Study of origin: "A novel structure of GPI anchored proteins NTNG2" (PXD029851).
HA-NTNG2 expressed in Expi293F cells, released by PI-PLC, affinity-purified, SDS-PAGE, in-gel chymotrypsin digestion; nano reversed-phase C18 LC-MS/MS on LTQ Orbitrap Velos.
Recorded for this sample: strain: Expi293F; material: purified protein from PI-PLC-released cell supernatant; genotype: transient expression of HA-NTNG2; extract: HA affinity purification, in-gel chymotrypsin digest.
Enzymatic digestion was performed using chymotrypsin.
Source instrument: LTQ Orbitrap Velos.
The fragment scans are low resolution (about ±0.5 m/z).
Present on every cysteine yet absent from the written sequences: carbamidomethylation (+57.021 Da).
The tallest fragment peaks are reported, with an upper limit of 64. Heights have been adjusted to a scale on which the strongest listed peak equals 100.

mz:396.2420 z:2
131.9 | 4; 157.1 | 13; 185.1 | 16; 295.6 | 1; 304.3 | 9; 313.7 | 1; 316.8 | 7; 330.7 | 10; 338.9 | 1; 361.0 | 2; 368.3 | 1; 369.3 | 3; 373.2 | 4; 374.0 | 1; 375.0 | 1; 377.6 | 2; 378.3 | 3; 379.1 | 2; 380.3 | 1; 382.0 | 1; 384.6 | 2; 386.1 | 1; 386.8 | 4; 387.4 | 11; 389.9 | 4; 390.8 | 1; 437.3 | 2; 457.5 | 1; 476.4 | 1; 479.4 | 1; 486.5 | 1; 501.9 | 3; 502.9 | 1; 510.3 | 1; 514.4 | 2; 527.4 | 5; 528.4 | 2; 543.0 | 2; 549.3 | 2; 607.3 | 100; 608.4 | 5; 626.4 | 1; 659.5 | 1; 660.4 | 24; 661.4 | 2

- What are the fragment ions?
  131.9 = y1+ +L; 607.3 = y6+; 304.3 = y6++; 185.1 = b2+ +LA; 660.4 = b7+; 330.7 = b7++; 157.1 = a2+; 387.4 = prec-H2O++; 608.4 = y6+ isotope; 661.4 = b7+ isotope

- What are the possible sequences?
  LAPGHAIL
How sure: high

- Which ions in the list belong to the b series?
  b2 and b7.

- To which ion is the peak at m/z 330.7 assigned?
  For m/z 330.7, the assignment is b7++: the first 7 residues (LAPGHAI), charge 2+.